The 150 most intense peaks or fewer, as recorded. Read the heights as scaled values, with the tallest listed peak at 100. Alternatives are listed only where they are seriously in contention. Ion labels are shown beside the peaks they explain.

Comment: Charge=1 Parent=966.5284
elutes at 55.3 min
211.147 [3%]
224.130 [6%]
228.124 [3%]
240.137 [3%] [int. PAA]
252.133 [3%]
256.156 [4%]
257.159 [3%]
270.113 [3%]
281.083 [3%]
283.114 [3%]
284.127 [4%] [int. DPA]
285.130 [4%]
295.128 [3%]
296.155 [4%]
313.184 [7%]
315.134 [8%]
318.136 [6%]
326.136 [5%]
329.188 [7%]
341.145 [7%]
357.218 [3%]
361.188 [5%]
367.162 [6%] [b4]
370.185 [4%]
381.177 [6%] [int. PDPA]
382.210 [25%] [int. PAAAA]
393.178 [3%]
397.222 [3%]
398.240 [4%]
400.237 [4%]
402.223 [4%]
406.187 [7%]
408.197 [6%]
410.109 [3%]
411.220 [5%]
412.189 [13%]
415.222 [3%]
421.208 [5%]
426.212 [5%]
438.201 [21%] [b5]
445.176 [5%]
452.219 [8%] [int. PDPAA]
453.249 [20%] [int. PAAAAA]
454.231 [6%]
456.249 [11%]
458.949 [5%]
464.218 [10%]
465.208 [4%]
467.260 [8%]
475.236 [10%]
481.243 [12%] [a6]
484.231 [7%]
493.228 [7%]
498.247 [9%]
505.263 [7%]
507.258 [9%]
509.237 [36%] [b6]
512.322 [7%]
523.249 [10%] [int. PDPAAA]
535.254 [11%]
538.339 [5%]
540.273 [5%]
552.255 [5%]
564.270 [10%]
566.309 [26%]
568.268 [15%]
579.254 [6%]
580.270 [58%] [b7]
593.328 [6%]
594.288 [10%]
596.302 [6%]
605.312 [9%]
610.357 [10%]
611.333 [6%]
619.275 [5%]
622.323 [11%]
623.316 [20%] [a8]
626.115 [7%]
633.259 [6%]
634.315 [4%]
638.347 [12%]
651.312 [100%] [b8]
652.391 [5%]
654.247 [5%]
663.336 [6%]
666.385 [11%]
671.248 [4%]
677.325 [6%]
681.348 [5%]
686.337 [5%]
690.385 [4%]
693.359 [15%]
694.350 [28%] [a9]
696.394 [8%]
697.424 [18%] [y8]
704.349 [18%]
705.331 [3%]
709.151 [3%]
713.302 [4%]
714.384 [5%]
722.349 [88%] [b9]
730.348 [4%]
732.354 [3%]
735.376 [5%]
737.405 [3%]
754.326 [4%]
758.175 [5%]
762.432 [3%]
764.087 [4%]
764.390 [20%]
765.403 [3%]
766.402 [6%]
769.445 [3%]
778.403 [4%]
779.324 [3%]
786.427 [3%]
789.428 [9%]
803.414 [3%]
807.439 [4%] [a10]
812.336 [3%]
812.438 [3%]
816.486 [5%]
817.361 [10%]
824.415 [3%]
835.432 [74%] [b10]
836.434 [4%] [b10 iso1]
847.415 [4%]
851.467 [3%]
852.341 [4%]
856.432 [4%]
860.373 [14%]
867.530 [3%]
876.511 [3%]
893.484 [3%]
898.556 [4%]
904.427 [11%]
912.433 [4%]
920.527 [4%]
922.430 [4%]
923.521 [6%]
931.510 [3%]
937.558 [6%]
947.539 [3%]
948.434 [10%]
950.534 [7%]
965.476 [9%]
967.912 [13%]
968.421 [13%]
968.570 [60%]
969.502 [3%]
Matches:
1. GPDPAAAAALL [99%]
Mods: none
Chemical formula: C43H71N11O14
Calculated mass: 965.5182 Da
Precursor error: +3.0 ppm
Bonds covered: 8 of 10
Protein: Class E basic helix-loop-helix protein 41 (BHLHE41, Q9C0J9)
Organism: Homo sapiens
Neutral mass: 965.521 Da
Stretches of unproven order: G1-D3

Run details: Sample species: Homo sapiens. Sample details: material: pancreatic islets; clinical group: non-diabetic donor; treatment: none (untreated); extract: HLA class I-bound peptides (W6/32 immunoprecipitation). The spectra come from peptides that were not subjected to protease digestion. MS instrument: timsTOF SCP.